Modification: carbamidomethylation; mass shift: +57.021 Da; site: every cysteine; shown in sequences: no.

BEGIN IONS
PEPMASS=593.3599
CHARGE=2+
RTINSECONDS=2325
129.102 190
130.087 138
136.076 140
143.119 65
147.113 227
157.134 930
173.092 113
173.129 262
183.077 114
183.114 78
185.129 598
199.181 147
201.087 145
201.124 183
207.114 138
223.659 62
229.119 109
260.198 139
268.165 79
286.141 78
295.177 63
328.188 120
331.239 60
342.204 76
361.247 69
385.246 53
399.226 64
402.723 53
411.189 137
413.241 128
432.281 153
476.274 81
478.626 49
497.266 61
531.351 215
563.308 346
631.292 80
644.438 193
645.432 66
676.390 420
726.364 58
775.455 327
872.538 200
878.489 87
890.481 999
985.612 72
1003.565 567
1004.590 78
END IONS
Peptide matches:
- EALDLLVTAIK, high, 99%
Calculated mass: 1184.7016 Da
Precursor error: +3.0 ppm
Precursor neutral mass: 1184.705 Da
Specificity: one end was not made by the enzyme
Order not fixed by the main ion series: E1-A2, D4-L5
Identified fragments:
y1-H2O: 129.102
y1-NH3: 130.087
y1: 147.113
a2: 173.092
b2-H2O: 183.077
b2: 201.087
y2: 260.198
y3: 331.239
int LDL: 342.204
int LVTA: 385.246
b4-H2O: 411.189
int ALDL: 413.241
y4: 432.281
y5: 531.351
y6: 644.438
y8: 872.538
y9: 985.612

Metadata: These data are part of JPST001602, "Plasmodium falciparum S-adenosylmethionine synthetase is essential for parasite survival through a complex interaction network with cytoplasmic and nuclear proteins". Sample conditions: organism: Plasmodium falciparum; strain: NF54; extract: streptavidin pull-down of biotinylated proteins; method: nanoLC-MS/MS Orbitrap Exploris 480 DDA positive mode. enzyme=trypsin. Acquired with HCD fragmentation.